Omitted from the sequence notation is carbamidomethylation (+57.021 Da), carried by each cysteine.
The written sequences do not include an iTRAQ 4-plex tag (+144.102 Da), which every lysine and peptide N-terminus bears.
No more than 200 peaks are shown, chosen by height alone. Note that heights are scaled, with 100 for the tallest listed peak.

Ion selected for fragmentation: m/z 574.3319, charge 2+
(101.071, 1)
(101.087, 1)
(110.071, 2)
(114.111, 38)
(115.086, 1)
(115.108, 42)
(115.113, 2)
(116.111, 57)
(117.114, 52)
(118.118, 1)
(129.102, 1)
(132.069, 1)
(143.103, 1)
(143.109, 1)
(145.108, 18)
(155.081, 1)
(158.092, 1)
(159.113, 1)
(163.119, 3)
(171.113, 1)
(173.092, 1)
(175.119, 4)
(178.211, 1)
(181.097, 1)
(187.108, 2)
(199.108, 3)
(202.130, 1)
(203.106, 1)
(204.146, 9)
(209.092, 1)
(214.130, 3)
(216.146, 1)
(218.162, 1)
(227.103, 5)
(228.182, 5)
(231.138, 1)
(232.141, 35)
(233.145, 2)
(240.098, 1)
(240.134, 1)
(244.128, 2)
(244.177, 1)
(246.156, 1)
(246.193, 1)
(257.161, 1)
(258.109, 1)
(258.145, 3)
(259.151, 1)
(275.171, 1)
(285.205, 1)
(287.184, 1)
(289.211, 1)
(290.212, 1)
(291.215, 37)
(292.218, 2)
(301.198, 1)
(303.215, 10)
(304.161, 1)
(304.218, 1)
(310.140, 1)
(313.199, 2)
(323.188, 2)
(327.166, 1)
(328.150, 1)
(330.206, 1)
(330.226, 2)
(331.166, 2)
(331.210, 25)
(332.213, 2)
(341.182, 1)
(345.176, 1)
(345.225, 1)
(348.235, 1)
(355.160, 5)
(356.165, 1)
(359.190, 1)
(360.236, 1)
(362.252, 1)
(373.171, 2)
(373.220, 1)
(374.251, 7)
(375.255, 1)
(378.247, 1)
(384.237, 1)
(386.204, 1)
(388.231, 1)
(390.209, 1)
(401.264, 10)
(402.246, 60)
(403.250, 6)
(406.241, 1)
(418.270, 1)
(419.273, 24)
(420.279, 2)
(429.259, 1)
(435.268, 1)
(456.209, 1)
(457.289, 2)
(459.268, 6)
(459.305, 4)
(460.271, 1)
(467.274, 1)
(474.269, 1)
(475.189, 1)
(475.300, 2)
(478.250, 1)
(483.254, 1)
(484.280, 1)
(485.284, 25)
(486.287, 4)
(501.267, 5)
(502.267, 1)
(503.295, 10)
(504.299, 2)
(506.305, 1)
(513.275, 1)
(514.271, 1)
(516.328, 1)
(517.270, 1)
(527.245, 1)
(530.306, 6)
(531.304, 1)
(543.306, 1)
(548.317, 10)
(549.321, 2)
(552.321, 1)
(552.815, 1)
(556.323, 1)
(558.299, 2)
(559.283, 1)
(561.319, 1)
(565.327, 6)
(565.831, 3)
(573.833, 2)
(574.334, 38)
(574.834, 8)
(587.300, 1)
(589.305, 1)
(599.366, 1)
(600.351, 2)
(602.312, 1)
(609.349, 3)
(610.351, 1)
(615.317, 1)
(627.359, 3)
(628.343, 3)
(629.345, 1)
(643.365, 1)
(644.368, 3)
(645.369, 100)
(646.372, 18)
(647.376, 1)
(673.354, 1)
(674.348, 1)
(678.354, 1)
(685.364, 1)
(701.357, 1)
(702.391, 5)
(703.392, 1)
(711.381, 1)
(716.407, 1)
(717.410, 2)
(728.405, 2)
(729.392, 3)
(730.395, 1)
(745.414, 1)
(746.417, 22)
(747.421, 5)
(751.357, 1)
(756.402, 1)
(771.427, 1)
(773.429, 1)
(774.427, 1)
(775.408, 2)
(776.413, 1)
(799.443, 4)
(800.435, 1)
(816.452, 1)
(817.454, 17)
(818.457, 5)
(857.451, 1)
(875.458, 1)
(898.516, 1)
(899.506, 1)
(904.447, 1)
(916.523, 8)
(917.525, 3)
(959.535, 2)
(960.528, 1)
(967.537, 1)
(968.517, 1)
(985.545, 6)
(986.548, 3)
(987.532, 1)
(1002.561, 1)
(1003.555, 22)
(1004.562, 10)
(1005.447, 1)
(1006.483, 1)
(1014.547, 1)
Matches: {"SVATPEQK": "99%"}
PTMs: only the fixed ones
Precursor error: +0.4 ppm
Matched intensity: 81%
Cleavages seen: 7 of 7
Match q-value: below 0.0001
Species: Mus musculus
Order not fixed by the main ion series: none
Peak identities:
- immonium Q, 101.071
- reporter, 114.111
- reporter, 115.108
- reporter, 115.113
- reporter, 116.111
- reporter, 117.114
- reporter isotope, 118.118
- intact tag, 145.108
- internal-AT-H2O, 155.081
- internal-VA, 171.113
- internal-AT, 173.092
- internal-TP-H2O, 181.097
- internal-TP, 199.108
- a_1, 204.146
- internal-PE-H2O, 209.092
- internal-PE, 227.103
- b_1, 232.141
- b_1 isotope, 233.145
- internal-EQ-H2O, 240.098
- internal-EQ, 258.109
- y_1, 291.215
- y_1 isotope, 292.218
- a_2, 303.215
- a_2 isotope, 304.218
- internal-TPE-H2O, 310.140
- b_2-H2O, 313.199
- y_4^2, 323.188
- internal-TPE, 328.150
- b_2, 331.210
- b_2 isotope, 332.213
- internal-PEQ, 355.160
- internal-PEQ isotope, 356.165
- a_3, 374.251
- a_3 isotope, 375.255
- b_3-H2O, 384.237
- y_2-H2O, 401.264
- b_3, 402.246
- b_3 isotope, 403.250
- y_2, 419.273
- y_2 isotope, 420.279
- internal-TPEQ, 456.209
- a_4, 475.300
- b_4-H2O, 485.284
- b_4-H2O isotope, 486.287
- b_4, 503.295
- b_4 isotope, 504.299
- y_3-H2O, 530.306
- y_3, 548.317
- y_3 isotope, 549.321
- p-H2O^2, 565.327
- p-H2O^2 isotope, 565.831
- p^2, 574.334
- p^2 isotope, 574.834
- b_5, 600.351
- y_4-H2O, 627.359
- y_4-NH3, 628.343
- y_4-NH3 isotope, 629.345
- y_4, 645.369
- y_4 isotope, 646.372
- y_4 2nd isotope, 647.376
- b_6-H2O, 711.381
- y_5-H2O, 728.405
- b_6, 729.392
- b_6 isotope, 730.395
- y_5, 746.417
- y_5 isotope, 747.421
- y_6-H2O, 799.443
- y_6-NH3, 800.435
- y_6, 817.454
- y_6 isotope, 818.457
- b_7, 857.451
- y_7-H2O, 898.516
- y_7, 916.523
- y_7 isotope, 917.525

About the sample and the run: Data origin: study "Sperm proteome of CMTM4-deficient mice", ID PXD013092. Organism of origin: Mus musculus. The sample: material: sperm; itraq mix: Cmtm4 knockout and wild type. The proteins underwent trypsin digestion. The experiment used Q Exactive as its mass spectrometer.